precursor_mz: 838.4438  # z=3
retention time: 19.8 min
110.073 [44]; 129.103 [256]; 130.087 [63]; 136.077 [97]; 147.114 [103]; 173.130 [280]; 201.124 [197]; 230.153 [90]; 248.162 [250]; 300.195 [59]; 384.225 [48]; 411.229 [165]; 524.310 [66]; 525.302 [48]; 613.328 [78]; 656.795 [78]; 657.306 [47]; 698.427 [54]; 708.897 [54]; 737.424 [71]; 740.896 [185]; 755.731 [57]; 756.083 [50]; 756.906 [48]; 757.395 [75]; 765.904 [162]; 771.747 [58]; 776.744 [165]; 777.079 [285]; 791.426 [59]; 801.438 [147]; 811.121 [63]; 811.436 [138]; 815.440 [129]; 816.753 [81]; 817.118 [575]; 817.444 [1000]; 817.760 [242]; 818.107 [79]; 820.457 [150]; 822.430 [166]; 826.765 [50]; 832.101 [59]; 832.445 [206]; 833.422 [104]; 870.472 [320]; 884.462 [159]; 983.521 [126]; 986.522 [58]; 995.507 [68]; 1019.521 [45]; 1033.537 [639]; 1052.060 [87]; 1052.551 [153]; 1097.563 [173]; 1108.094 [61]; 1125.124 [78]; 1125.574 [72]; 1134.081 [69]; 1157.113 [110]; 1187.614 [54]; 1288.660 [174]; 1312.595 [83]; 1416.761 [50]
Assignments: 147.114 [y1]; 248.162 [y2]; 411.229 [y3]; 524.310 [y4]; 737.424 [y7]; 884.462 [y8]; 983.521 [y9]; 1097.563 [y10]; 613.328 [y11++]; 740.896 [y14++]; 822.430 [y15++]; 986.522 [y18++]; 1157.113 [y21++]; 201.124 [b2]; 300.195 [b3]; 698.427 [b6]; 870.472 [b8]; 1033.537 [b9]; 1187.614 [b11]; 1288.660 [b12]; 1416.761 [b13]; 765.904 [b14++]; 815.440 [b15++]; 995.507 [b19++]; 1052.060 [b20++]; 129.103 [y1-H2O]; 130.087 [y1-NH3]; 230.153 [y2-H2O]; 820.457 [y8-CH4SO]; 708.897 [y14-CH4SO++]; 756.906 [b14-H2O++]; 757.395 [b14-NH3++]; 173.130 [a2]; 817.118 [parent-CH4SO+++]; 832.445 [parent-H2O+++]; 384.225 [internal PGTK]; 136.077 [imm(Y)]
Leading candidate: TVVIERGDYPGTKNVM[Oxidation]GGVLYTK [near certain, 99%]
Mods: oxidation on M16; Formula: C111H181N29O35S; Monoisotopic mass: 2512.2996 Da; Matched intensity: 62%; Backbone bonds with an ion: 16 of 22; Protein's organism: Acididesulfobacillus acetoxydans; Residues the ladder does not order: T1-V2, I4-E5, G7-D8, P10-G11, G17-V19

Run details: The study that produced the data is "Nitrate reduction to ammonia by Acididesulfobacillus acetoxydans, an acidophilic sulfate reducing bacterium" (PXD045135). Sampled organism(s): Acididesulfobacillus acetoxydans. Sample conditions: strain: DSM 29876; material: cells; medium: anoxic basal medium with glycerol and yeast extract; time: mid-exponential phase; treatment: sulfate as electron acceptor (20 mM sulfate). The proteins were cleaved with trypsin. Data were collected with HCD fragmentation on Orbitrap Exploris 480.